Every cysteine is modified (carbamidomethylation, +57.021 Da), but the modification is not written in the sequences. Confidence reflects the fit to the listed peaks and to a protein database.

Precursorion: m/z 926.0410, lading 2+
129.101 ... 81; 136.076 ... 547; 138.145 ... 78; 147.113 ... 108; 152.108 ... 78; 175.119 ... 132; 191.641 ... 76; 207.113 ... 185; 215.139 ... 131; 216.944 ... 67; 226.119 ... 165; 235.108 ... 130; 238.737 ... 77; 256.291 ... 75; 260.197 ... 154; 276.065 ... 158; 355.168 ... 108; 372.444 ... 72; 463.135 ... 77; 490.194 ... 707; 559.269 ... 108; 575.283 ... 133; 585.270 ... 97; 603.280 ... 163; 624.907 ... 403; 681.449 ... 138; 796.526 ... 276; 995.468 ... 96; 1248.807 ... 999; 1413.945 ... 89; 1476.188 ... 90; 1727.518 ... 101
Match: LTCDIPQVKPLNIVIK
Estimated confidence: highly likely
Elemental formula: C84H147N21O23S
Source protein: Nicotinate phosphoribosyltransferase (pncB, Q8XDE8)
Observed mass: 1850.067 Da
Ions assigned: 129.101 [y1-H2O], 147.113 [y1], 215.139 [b2], 226.119 [int(PQ)], 260.197 [y2], 276.065 [int(CD)], 490.194 [b4], 575.283 [a5], 585.270 [b5-H2O], 603.280 [b5], 624.907 [y11 2+], 681.449 [y12 2+], 796.526 [y7], 1248.807 [y11]

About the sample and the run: The sample analysed here came from Escherichia coli. Digestion protease: trypsin. Instrument: Q Exactive Plus; fragmentation: HCD.